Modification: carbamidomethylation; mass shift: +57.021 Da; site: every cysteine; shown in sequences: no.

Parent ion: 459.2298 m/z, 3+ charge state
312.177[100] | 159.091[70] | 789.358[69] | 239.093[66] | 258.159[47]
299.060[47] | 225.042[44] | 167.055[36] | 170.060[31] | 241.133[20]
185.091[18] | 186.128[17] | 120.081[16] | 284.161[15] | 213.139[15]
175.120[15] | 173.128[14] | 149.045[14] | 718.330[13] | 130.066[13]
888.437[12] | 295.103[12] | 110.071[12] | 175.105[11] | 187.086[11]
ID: WVTTVAGSFDHR [90%]
Theoretical neutral mass: 1374.6680 Da
Matched intensity: 39%
Bonds covered: 4 of 11
Residues the ladder does not order: W1-T4, V5-A6, G7-D10
Ions assigned: 110.071 (immonium H); 120.081 (immonium F); 159.091 (immonium W); 175.120 (y1); 258.159 (a2); 312.177 (y2); 718.330 (y6); 888.437 (y8)

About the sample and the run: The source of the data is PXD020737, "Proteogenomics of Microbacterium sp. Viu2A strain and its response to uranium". The specimen is from Microbacterium sp. Recorded for this sample: strain: Viu2A. Protein cleavage by trypsin. Which instrument? Q Exactive HF.